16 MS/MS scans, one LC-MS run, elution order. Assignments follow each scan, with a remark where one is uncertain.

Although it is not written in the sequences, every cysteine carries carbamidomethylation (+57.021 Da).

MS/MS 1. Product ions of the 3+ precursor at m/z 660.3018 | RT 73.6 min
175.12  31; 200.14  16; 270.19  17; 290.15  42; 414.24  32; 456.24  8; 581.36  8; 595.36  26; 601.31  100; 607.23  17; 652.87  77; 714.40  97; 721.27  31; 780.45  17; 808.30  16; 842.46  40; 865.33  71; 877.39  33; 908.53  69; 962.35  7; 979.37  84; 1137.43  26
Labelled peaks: 601.31: b5, 714.40: b6, 979.37: y9, 865.33: y8, 290.15: y2, 842.46: b7, 175.12: y1, 721.27: y6, 1137.43: y11, 607.23: y5, 808.30: y7, 456.24: b8-H2O++, 962.35: y9-NH3
Top candidate: MRELALQSANGSNSDDDR
Match probability: 0.99
Modifications: none
Monoisotopic mass: 1977.8810 Da
Mass error: +1.3 ppm

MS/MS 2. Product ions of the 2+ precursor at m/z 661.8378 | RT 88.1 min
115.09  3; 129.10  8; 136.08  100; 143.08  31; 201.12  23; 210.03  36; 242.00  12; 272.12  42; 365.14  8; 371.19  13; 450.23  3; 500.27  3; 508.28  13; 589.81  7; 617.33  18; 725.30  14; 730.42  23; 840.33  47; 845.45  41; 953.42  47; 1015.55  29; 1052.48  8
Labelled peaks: 136.08: immonium Y, 845.45: y7, 1015.55: y9, 730.42: y6, 617.33: y5, 508.28: y9++, 365.14: b4, 129.10: y1-H2O, 589.81: y10++
Top candidate: SGYGLDLANERK
Match probability: 0.99
Modifications: none
Monoisotopic mass: 1321.6626 Da
Mass error: -1.2 ppm

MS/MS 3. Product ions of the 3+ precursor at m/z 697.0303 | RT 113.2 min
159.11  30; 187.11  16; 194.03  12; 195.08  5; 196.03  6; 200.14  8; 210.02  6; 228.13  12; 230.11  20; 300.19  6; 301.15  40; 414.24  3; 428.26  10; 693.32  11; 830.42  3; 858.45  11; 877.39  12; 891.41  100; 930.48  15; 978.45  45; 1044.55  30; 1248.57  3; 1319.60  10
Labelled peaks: 230.11: b2, 930.48: y17++, 877.39: y7, 1319.60: y12, 830.42: y15++, 1248.57: y11
Top candidate: TQSIVIKANSGLSDEEIER
Match probability: 0.90
Modifications: none
Monoisotopic mass: 2088.0699 Da
Mass error: -0.4 ppm

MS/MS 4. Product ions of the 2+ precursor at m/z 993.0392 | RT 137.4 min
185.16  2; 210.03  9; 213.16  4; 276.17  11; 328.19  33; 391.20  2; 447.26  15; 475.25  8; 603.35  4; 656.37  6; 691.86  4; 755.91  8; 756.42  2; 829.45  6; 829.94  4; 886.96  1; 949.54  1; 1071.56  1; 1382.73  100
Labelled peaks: 1382.73: y13, 328.19: b3, 447.26: a4, 276.17: internal FK, 755.91: y14++, 475.25: b4, 656.37: y6, 829.45: y15++, 213.16: b2, 691.86: y13++, 603.35: b5, 391.20: internal DFK, 185.16: a2, 886.96: y16++
Top candidate: LVDFKPGTTEIQPALAER
Match probability: 0.90
Modifications: none
Monoisotopic mass: 1984.0629 Da
Mass error: +0.5 ppm

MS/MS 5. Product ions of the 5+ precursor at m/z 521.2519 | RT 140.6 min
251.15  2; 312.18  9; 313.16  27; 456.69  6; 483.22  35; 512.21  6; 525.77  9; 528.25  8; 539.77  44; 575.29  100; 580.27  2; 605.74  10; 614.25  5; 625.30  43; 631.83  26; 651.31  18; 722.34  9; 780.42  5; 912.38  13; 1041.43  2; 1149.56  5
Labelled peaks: 575.29: b10++, 539.77: b9++, 625.30: y5, 483.22: b8++, 313.16: y5++, 631.83: b11++, 651.31: parent++++, 912.38: y8, 605.74: y10-NH3++, 312.18: y2, 528.25: y4, 512.21: y9-H2O++, 456.69: y8++, 614.25: y10++, 1149.56: b10, 1041.43: y9, 251.15: b2
Top candidate: HLEERGDQLAIIWEGDDPSEHR
Match probability: 0.99
Modifications: none
Monoisotopic mass: 2601.2208 Da
Mass error: +0.9 ppm

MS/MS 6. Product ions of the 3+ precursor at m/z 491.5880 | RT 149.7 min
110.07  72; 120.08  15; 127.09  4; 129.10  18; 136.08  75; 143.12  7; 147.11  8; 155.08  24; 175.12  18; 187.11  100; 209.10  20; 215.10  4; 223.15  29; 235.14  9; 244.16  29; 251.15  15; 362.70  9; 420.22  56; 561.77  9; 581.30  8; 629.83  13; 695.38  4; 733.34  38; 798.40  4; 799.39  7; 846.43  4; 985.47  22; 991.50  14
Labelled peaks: 187.11: a2, 110.07: immonium H, 420.22: y11+++, 244.16: y2, 155.08: internal PG, 129.10: y1-H2O, 120.08: immonium F, 991.50: y8, 629.83: y11++, 147.11: y1, 581.30: y10++, 799.39: b8-H2O, 127.09: internal PG-CO, 215.10: b2
Top candidate: DVPGISFTHFQPK
Match probability: 0.90
Modifications: none
Monoisotopic mass: 1471.7460 Da
Mass error: -2.6 ppm

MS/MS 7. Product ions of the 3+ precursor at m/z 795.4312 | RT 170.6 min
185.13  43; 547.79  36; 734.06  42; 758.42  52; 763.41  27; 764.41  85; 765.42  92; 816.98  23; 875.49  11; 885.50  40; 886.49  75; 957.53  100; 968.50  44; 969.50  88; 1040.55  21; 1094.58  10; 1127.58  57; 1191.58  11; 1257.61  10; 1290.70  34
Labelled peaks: 957.53: y9, 886.49: y8, 1127.58: y23-NH3++, 758.42: y7, 185.13: b2, 734.06: y22+++, 885.50: y17++, 547.79: y10++, 1290.70: b14, 816.98: y16++, 1094.58: y10
Top candidate: LAAGCAAHGILIAAHAQGIGAVWR
Match probability: 0.65
Next best: LAAGCAAHGILLAAHAQGIGAVWR (prob. 0.20)
Leucine and isoleucine cannot be told apart here.

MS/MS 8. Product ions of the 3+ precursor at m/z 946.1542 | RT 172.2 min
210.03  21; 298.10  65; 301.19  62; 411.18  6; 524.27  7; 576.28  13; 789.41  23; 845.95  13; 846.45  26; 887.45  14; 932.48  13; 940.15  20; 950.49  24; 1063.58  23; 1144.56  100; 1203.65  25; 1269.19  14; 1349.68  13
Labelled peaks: 298.10: b2, 301.19: y3, 950.49: b9, 1063.58: b10, 940.15: parent-H2O+++, 887.45: y18++, 932.48: b9-H2O, 524.27: b4, 411.18: b3
Top candidate: HCIIGANALIAEGKDIPDGSLVM(ox)GSPGK
Match probability: 0.60

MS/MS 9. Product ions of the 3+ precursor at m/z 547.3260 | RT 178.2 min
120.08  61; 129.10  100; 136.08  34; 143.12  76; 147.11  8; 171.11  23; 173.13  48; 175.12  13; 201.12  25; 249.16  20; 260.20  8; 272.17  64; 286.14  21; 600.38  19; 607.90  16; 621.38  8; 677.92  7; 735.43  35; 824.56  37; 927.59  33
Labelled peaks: 129.10: y1-H2O, 143.12: a2, 735.43: y14++, 927.59: y9, 171.11: b2, 286.14: b3, 147.11: y1, 621.38: y12++, 260.20: y2, 677.92: y13++
Top candidate: AVDLGEKPSVLSAILK
Match probability: 0.90
Modifications: none
Monoisotopic mass: 1638.9556 Da
Mass error: +0.3 ppm

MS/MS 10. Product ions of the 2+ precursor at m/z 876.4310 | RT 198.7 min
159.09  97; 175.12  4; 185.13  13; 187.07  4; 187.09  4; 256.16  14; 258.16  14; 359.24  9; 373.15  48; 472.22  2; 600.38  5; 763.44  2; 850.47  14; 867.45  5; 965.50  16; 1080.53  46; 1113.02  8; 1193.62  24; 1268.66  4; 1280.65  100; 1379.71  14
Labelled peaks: 1280.65: y12, 159.09: immonium W, 373.15: b3, 1080.53: y10, 1193.62: y11, 965.50: y9, 1379.71: y13, 850.47: y8, 185.13: internal LA, 359.24: y3, 600.38: y6, 175.12: y1, 187.07: b2, 763.44: y7, 472.22: b4
Top candidate: GEWVSLDDSYAAVLAR
Match probability: 0.99
Modifications: none
Monoisotopic mass: 1750.8526 Da
Mass error: -2.9 ppm

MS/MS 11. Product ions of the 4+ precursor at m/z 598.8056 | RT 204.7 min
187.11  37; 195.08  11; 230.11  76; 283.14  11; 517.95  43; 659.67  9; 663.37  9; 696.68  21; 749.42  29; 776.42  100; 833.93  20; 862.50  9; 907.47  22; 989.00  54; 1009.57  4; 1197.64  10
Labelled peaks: 776.42: y13++, 230.11: internal TQ, 989.00: y16++, 517.95: y13+++, 187.11: b2, 749.42: y6, 907.47: y15++, 833.93: y14++, 1197.64: y10, 659.67: y16+++, 862.50: y7, 663.37: y11++, 1009.57: y8
Top candidate: SVTQYFDPEKGMFLADRFIK
Match probability: 0.99
Modifications: none
Monoisotopic mass: 2391.1933 Da
Mass error: -0.0 ppm

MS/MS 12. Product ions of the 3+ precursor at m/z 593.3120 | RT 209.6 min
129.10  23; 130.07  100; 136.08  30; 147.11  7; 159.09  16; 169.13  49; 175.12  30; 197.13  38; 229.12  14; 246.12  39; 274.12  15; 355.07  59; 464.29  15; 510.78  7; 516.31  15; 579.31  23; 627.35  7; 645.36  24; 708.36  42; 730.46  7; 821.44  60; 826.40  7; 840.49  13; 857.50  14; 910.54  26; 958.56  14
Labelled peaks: 821.44: y7, 708.36: y6, 579.31: y5, 129.10: y1-H2O, 464.29: y4, 229.12: b2, 826.40: b9-H2O, 147.11: y1
Top candidate: LDGTVADATLLEDGFLK
Match probability: 0.90
Modifications: none
Monoisotopic mass: 1776.9145 Da
Mass error: -0.2 ppm

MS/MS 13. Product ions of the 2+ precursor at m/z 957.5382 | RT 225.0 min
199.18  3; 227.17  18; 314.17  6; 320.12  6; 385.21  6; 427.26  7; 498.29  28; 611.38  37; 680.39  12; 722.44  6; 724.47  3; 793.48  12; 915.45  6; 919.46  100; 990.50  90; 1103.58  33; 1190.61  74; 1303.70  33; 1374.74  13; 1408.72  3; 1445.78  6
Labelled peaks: 919.46: y8, 990.50: y9, 1190.61: y11, 611.38: b6, 1103.58: y10, 1303.70: y12, 227.17: b2, 1374.74: y13, 793.48: b8-H2O, 427.26: internal LLEA, 314.17: internal LEA, 385.21: internal LEAA, 1445.78: y14, 199.18: a2, 724.47: b7
Top candidate: ILLEAALSIAPSAEVFNR
Match probability: 0.90
Modifications: none
Monoisotopic mass: 1913.0622 Da
Mass error: -0.2 ppm

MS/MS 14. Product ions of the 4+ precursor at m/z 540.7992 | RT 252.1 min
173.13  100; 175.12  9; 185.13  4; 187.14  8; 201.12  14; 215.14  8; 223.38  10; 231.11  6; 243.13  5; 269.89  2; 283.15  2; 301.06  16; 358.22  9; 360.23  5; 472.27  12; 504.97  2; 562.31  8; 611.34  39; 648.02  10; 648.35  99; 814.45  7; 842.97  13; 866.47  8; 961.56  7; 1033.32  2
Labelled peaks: 173.13: a2, 611.34: y16+++, 201.12: b2, 842.97: y15++, 472.27: y8++, 175.12: y1, 358.22: y6++, 562.31: y15+++, 814.45: y14++, 185.13: internal AL, 504.97: y13+++
Top candidate: SLQFGDSLKQLLDALAERR
Match probability: 0.90
Modifications: none
Monoisotopic mass: 2159.1699 Da
Mass error: -1.0 ppm

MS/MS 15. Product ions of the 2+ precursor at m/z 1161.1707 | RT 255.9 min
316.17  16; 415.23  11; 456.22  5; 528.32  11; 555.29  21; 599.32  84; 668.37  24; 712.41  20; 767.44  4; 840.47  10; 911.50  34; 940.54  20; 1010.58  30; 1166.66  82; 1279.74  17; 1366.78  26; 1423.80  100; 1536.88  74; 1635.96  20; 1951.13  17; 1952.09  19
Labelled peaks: 1423.80: y14, 599.32: y5, 1166.66: y11, 1536.88: y15, 911.50: y8, 1010.58: y9, 1366.78: y13, 668.37: b7-H2O, 1635.96: y16, 712.41: y6, 1951.13: y19, 1279.74: y12, 316.17: internal APF, 415.23: internal PFAV, 528.32: internal PFAVL, 840.47: y7, 767.44: b8-H2O
Top candidate: IVSAPFAVLGSIGVVAQLPNVNR
Match probability: 0.99
Modifications: none
Monoisotopic mass: 2320.3267 Da
Mass error: +0.1 ppm

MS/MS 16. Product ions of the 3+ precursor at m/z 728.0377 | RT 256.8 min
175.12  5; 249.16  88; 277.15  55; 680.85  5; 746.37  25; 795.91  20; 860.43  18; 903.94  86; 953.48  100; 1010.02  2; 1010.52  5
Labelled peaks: 953.48: y16++, 249.16: a2, 903.94: y15++, 277.15: b2, 746.37: y12++, 795.91: y13++, 860.43: y14++, 680.85: y11++, 175.12: y1, 1010.52: y17++ iso1, 1010.02: y17++
Top candidate: YLVSEVMQSMEQRLEALR
Match probability: 0.90
Modifications: none
Monoisotopic mass: 2181.0922 Da
Mass error: -0.4 ppm

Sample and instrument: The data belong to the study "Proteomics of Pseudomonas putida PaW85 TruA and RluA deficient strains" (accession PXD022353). The specimen is from Pseudomonas putida KT2440. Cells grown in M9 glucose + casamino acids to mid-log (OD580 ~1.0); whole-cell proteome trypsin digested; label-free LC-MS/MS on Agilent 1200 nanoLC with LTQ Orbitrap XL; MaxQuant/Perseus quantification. The sample: strain: PaW85 (KT2440 isogenic); material: whole cells; genotype: truA deletion; medium: M9 glucose + casamino acids; time: mid-log phase. Cleaved with trypsin. Measured on LTQ Orbitrap XL.